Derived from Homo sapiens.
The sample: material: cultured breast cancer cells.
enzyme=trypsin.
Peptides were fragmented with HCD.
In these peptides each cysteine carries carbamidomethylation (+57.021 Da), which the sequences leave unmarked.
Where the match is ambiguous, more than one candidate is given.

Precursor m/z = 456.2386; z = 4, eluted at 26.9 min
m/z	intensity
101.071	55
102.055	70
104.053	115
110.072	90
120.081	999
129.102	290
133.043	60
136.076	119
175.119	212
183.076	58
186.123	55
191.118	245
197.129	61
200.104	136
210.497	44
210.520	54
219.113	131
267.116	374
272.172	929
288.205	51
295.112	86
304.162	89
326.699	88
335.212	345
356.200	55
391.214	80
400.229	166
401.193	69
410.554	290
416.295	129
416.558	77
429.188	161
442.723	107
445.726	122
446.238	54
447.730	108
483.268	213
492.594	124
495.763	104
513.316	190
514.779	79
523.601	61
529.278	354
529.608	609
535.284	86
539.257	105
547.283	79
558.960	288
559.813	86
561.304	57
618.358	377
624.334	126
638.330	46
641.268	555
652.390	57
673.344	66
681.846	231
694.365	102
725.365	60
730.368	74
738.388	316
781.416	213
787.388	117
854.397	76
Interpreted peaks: 175.119 is y1 +R, 304.162 is y2 +E, 561.304 is y4 +KE, 495.763 is y8++, 559.813 is y9++ +K, 624.334 is y10++ +E, 416.558 is y10+++, 681.846 is y11++ +D, 738.388 is y12++ +I, 492.594 is y12+++, 535.284 is y13+++ +Q, 558.960 is y14+++ +A, 219.113 is b2 +FA, 191.118 is a2, 101.071 is immonium Q, 102.055 is immonium E, 120.081 is immonium F
Candidate peptides:
* FAQIDEKTEKAKEER (99%)
PTMs: none; Molecular formula: C78H128N22O28; Calculated mass: 1820.9268 Da; Mass error: -0.8 ppm; Matched intensity: 30%; Cleavages seen: 10 of 14; Species: Homo sapiens; Neutral mass: 1820.925 Da